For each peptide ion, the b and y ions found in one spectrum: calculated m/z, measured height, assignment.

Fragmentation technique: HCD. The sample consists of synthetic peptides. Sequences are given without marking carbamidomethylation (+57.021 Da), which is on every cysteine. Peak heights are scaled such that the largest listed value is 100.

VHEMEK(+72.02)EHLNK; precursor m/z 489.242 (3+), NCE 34
147.113	43	y1
237.135	100	b2
256.153	11	y4^2
261.156	37	y2
366.177	34	b3
374.240	24	y3
420.732	8	y6^2
485.254	3	y7^2
497.218	35	b4
511.299	27	y4
546.743	10	b8^2
550.774	16	y8^2
603.285	4	b9^2
615.295	13	y9^2
626.260	6	b5
640.341	24	y5
683.825	8	y10^2
826.376	4	b6
840.457	18	y6
955.419	13	b7
969.500	20	y7
1100.541	5	y8
1229.583	3	y9

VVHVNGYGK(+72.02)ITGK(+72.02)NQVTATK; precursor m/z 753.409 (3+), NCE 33
147.113	24	y1
199.144	3	b2
248.160	32	y2
319.198	27	y3
336.203	55	b3
420.245	67	y4
435.271	30	b4
481.269	7	y8^2
509.780	3	y9^2
513.772	7	b9^2
519.314	23	y5
549.314	14	b5
560.304	8	y10^2
606.336	14	b6
620.838	10	b11^2
647.372	17	y6
761.415	58	y7
769.399	29	b7
826.421	33	b8
961.531	20	y8
1018.553	76	y9
1026.537	90	b9
1119.600	100	y10
1139.621	25	b10
1232.684	20	y11
1240.668	5	b11
1297.690	6	b12
1497.806	4	b13

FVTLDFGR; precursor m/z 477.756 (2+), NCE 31
175.119	17	y1
232.140	5	y2
247.144	22	b2
304.164	3	y5^2
348.192	7	b3
379.209	38	y3
404.222	1	y7^2
494.236	24	y4
607.320	14	y5
708.367	100	y6
723.371	1	b6
807.436	8	y7

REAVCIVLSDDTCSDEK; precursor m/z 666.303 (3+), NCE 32
147.113	30	y1
228.632	1	b4^2
276.155	12	y2
286.151	1	b2
308.647	43	b5^2
357.188	17	b3
365.189	14	b6^2
370.150	2	y6^2
391.182	12	y3
414.723	17	b7^2
456.257	21	b4
478.214	18	y4
514.781	5	b9^2
528.693	2	y9^2
572.295	3	b10^2
585.235	7	y10^2
616.287	74	b5
638.245	13	y5
729.371	100	b6
739.293	20	y6
803.864	1	b14^2
828.440	70	b7
854.320	8	y7
941.524	16	b8
969.347	29	y8
1056.379	77	y9
1169.463	39	y10
1268.531	6	y11
1381.615	1	y12

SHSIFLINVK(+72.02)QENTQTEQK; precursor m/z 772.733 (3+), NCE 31
147.113	82	y1
225.098	56	b2
275.171	32	y2
312.130	23	b3
367.688	5	y6^2
399.729	1	b7^2
404.214	16	y3
425.214	19	b4
456.751	1	b8^2
489.230	3	y8^2
505.262	23	y4
553.260	4	y9^2
572.283	68	b5
606.343	11	b10^2
633.320	48	y5
653.318	27	y10^2
670.372	19	b11^2
685.367	100	b6
734.368	26	y6
759.873	8	y12^2
798.451	64	b7
816.415	2	y13^2
848.411	46	y7
912.494	54	b8
946.492	2	y15^2
956.992	5	b16^2
977.453	50	y8
1011.562	56	b9
1046.550	3	y17^2
1105.512	56	y9
1211.678	16	b10
1305.628	32	y10
1339.737	3	b11
1404.697	6	y11
1518.739	4	y12

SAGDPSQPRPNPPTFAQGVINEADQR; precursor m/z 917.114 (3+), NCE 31
159.076	84	b2
175.119	83	y1
216.098	23	b3
303.178	100	y2
331.125	65	b4
418.204	16	y3
423.209	6	y7^2
428.178	10	b5
489.242	24	y4
554.263	12	b11^2
565.283	11	y10^2
600.802	4	y11^2
602.789	2	b12^2
618.284	11	y5
643.268	27	b7
651.315	8	b13^2
701.839	3	b14^2
724.860	6	y13^2
732.327	78	y6
773.386	3	y14^2
775.373	11	b15^2
810.892	9	b16^2
821.913	29	y15^2
845.411	87	y7
874.921	9	b17^2
896.422	25	b9
903.432	29	b18^2
927.461	4	y17^2
944.480	28	y8
952.966	5	b19^2
993.475	6	b10
1001.501	61	y9
1005.511	3	y18^2
1054.038	50	y19^2
1066.530	4	b21^2
1107.518	23	b11
1118.067	5	y20^2
1129.560	25	y10
1161.583	16	y21^2
1200.597	28	y11
1204.571	9	b12
1210.109	41	y22^2
1267.623	2	y23^2
1296.134	17	y24^2
1301.623	6	b13
1331.652	39	y25^2
1347.665	3	y12
1402.671	5	b14
1448.713	2	y13
1620.776	17	b16

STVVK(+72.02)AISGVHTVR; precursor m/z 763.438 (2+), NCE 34
175.119	64	y1
189.087	11	b2
274.187	8	y2
288.155	33	b3
375.235	10	y3
387.224	10	b4
512.294	16	y4
570.330	9	y10^2
587.340	5	b5
658.377	8	b6
668.384	23	y6
669.399	7	y12^2
755.416	57	y7
868.500	52	y8
939.537	100	y9
1139.653	72	y10
1238.722	23	y11

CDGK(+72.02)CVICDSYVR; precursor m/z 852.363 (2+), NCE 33
175.119	100	y1
274.187	6	y2
333.086	36	b3
437.251	5	y3
524.283	69	y4
533.202	13	b4
586.265	6	y9^2
639.310	17	y5
1543.688	17	y12

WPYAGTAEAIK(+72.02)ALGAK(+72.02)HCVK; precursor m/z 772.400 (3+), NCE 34
147.113	100	y1
246.181	14	y2
284.139	26	b2
436.226	12	y7^2
447.203	27	b3
518.240	16	b4
871.445	57	y7
876.389	43	b8
947.426	88	b9
1060.510	68	b10

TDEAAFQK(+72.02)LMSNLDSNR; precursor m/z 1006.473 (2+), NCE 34
175.119	15	y1
217.082	35	b2
289.162	7	y2
346.124	31	b3
376.194	58	y3
417.162	28	b4
488.199	20	b5
491.221	23	y4
604.305	13	y5
635.267	7	b6
718.348	23	y6
763.326	4	b7
805.380	72	y7
862.396	3	b15^2
919.417	6	b16^2
936.420	94	y8
963.442	9	b8
1049.504	100	y9
1076.526	2	b9
1207.566	2	b10
1249.620	84	y10
1377.679	59	y11
1524.748	50	y12
1595.785	21	y13
1666.822	5	y14

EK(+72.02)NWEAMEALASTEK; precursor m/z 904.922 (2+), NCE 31
147.113	40	y1
330.166	86	b2
360.200	5	y7^2
377.203	9	y3
444.209	54	b3
464.235	32	y4
490.242	5	y9^2
535.272	40	y5
545.729	6	b8^2
630.288	9	b4
648.356	16	y6
673.308	3	b11^2
719.393	52	y7
759.331	10	b5
848.436	16	y8
961.408	3	b7
979.477	87	y9
1050.514	68	y10
1179.556	100	y11
1365.635	49	y12
1479.678	31	y13

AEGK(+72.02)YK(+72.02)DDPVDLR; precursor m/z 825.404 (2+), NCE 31
175.119	37	y1
201.087	23	b2
258.108	8	b3
288.203	81	y2
403.230	21	y3
411.206	2	b6^2
458.225	26	b4
502.298	2	y4
515.264	2	y8^2
596.796	3	y9^2
599.351	100	y5
621.288	15	b5
624.293	1	b10^2
696.854	5	y10^2
714.378	28	y6
725.365	3	y11^2
789.886	2	y12^2
821.404	1	b6
829.405	48	y7
936.431	3	b7
1029.521	43	y8
1051.458	3	b8
1192.584	69	y9
1247.579	2	b10
1392.701	2	y10
1449.722	8	y11

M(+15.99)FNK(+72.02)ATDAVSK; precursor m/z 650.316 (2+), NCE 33
147.113	100	y1
234.145	85	y2
295.111	27	b2
333.213	10	y3
404.250	33	y4
409.154	8	b3
620.325	25	y6
691.362	41	y7
891.478	22	y8
1005.521	16	y9